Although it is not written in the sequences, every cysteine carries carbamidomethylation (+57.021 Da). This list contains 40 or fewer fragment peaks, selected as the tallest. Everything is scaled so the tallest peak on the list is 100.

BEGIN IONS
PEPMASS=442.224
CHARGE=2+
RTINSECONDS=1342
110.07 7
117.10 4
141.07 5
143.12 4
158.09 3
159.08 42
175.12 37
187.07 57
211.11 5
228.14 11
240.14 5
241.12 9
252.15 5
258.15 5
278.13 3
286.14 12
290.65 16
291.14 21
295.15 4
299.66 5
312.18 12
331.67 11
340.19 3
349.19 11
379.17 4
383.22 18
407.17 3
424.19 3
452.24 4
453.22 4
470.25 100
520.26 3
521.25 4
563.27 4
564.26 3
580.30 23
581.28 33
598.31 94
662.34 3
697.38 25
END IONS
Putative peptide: DAVQSAHR
How sure: 99%
Modified residues: none; Calculated mass: 882.4308 Da; Cleavages seen: 6 of 7; Species: Homo sapiens; Stretches of unproven order: D1-A2
Peak annotations: imm(H) at 110.07, y1-NH3 at 158.09, a2 at 159.08, y1 at 175.12, b2 at 187.07, internal VQ at 228.14, a3 at 258.15, b3 at 286.14, y5-H2O++ at 290.65, y5-NH3++ at 291.14, y2-NH3 at 295.15, y5++ at 299.66, y2 at 312.18, y6-H2O++ at 340.19, y6++ at 349.19, y3 at 383.22, internal QSAH at 424.19, y4-H2O at 452.24, y4-NH3 at 453.22, y4 at 470.25, y5-H2O at 580.30, y5-NH3 at 581.28, y5 at 598.31, y6 at 697.38

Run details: The sample is from Homo sapiens. Fragmentation was carried out by HCD.